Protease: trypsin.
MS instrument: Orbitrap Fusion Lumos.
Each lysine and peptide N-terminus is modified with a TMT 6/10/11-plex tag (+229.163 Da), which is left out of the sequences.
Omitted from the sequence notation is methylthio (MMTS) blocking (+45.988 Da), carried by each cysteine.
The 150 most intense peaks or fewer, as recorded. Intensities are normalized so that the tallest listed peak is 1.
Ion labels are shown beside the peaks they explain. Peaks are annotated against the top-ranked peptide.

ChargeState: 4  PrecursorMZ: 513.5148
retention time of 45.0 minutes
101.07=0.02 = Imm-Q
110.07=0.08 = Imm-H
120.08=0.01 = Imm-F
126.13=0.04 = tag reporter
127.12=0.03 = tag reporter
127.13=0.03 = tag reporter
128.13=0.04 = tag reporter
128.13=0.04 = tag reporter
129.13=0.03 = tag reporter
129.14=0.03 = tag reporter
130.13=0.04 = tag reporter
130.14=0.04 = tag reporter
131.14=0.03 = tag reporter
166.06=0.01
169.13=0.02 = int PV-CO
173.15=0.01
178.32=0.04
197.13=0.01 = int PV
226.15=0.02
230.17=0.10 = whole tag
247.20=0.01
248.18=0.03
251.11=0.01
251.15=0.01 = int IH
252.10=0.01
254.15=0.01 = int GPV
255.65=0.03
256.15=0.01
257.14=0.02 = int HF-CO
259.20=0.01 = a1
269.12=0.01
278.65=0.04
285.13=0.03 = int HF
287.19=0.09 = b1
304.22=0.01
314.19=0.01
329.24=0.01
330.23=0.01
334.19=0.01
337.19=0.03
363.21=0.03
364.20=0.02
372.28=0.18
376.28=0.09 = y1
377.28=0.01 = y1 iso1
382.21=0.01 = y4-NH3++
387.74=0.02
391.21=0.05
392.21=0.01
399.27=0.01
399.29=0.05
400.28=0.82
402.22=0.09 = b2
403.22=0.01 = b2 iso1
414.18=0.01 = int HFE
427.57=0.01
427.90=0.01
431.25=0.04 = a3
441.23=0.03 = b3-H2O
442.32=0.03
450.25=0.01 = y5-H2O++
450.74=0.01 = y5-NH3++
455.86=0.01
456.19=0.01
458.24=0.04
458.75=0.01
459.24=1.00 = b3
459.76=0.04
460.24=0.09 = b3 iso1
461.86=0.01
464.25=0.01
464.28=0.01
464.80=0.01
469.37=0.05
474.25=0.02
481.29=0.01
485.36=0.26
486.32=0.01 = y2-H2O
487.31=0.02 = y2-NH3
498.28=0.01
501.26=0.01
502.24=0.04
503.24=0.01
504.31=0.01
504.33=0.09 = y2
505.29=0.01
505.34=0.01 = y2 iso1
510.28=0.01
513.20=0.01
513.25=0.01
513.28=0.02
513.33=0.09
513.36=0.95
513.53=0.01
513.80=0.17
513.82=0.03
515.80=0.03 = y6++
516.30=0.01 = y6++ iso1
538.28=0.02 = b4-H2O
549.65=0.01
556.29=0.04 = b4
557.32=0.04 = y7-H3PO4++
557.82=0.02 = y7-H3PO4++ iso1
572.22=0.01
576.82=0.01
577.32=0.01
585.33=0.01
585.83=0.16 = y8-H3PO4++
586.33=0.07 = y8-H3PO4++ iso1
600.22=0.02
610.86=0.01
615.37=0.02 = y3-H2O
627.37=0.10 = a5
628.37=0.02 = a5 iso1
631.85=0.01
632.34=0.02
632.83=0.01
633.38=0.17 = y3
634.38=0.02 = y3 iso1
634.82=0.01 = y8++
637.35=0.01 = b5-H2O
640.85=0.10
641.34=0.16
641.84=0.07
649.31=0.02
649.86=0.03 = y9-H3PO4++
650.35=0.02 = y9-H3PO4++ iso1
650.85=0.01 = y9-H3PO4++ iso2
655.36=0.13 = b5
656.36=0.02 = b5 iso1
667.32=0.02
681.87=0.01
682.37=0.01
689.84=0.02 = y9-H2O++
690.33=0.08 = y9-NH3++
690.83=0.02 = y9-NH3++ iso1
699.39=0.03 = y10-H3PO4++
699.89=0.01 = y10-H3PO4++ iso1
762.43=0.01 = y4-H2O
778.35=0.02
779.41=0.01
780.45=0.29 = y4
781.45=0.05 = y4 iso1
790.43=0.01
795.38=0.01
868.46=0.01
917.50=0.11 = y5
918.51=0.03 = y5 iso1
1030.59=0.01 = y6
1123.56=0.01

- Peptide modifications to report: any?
  Yep: phosphorylation on T8.

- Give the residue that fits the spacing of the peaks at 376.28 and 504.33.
  It works out to 128.05, which fits glutamine (Q) (residue mass 128.06).

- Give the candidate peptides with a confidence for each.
  GDGPVQGT[Phospho]IHFEQK - 99%

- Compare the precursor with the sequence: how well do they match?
  The m/z calculates to 513.5145, so the error is +0.5 ppm.

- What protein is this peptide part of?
  Superoxide dismutase [Cu-Zn] (Sod1, P08228), residues 11 to 24.

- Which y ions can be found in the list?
  y1, y2, y3, y4, y5, y6 and y8.